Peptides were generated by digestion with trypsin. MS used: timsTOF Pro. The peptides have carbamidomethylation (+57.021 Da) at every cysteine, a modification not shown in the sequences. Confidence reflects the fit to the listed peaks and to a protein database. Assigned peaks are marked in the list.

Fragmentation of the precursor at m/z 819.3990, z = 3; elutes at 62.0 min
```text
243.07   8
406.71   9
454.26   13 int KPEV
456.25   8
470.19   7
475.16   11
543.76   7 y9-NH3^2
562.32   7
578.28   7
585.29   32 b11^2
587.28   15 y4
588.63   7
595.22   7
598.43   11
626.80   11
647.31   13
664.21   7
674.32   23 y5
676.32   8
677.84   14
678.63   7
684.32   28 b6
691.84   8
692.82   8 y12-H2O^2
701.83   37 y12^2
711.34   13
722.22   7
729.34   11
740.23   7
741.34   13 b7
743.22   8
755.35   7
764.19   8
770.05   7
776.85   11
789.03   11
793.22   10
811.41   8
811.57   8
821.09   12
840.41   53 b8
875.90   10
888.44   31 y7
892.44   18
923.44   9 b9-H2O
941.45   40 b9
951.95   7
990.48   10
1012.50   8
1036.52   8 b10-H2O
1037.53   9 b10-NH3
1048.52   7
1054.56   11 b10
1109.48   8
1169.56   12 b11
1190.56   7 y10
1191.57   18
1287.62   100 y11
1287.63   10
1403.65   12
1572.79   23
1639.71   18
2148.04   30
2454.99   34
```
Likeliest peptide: DDKPEVGVTIDPSSQTISYYNK (highly likely, 90%)
Error: -0.1 ppm
Matched intensity: 48%
Neutral mass: 2455.175 Da